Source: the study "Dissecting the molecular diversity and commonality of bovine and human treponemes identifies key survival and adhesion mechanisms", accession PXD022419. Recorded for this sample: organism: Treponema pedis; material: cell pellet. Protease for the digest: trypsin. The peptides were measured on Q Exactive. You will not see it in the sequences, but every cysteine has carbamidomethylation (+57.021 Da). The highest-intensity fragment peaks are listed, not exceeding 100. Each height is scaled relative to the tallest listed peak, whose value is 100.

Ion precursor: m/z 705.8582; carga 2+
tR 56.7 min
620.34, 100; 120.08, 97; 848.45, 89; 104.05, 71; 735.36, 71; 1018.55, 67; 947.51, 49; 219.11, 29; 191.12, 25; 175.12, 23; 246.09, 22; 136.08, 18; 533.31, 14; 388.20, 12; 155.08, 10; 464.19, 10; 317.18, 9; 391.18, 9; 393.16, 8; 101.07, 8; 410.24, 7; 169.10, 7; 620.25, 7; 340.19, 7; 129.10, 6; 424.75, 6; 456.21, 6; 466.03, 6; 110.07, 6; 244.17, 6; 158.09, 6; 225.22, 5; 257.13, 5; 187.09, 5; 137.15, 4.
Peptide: GGMFAVLDSGTLSR - 0.99
Mods: none; Chemical formula: C60H99N17O20S; Bonds covered: 8 of 13
What each peak is: y1 at 175.12 | y5 at 533.31 | y6 at 620.34 | y7 at 735.36 | y8 at 848.45 | y9 at 947.51 | y10 at 1018.55 | b3 at 246.09 | b4 at 393.16 | b5 at 464.19 | y1-NH3 at 158.09 | int(FA-CO) at 191.12 | int(FA) at 219.11 | M immonium at 104.05 | F immonium at 120.08